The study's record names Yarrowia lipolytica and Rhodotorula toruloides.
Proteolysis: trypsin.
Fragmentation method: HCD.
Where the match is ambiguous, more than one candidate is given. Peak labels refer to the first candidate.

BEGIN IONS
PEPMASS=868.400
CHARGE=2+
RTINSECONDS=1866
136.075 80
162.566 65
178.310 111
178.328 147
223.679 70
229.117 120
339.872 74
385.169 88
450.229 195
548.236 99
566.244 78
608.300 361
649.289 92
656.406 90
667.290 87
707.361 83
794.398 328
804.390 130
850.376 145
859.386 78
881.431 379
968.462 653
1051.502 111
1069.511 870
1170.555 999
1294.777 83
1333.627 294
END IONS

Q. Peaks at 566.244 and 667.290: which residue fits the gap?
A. The gap amounts to 101.046; the matching residue is threonine (T) at residue mass 101.048.

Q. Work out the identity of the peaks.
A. y4 = 450.229; y6 = 608.300; y7 = 707.361; y8 = 794.398; y9 = 881.431; y10 = 968.462; y11 = 1069.511; y12 = 1170.555; y13 = 1333.627; b2 = 229.117; b5 = 566.244; b6 = 667.290; y11-H2O = 1051.502; b4-H2O = 385.169; b5-H2O = 548.236; b6-H2O = 649.289; parent-H2O^2 = 859.386; imm. Y = 136.075

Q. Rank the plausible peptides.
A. LDSSYTTSSSVSASTSR [secure, 99%]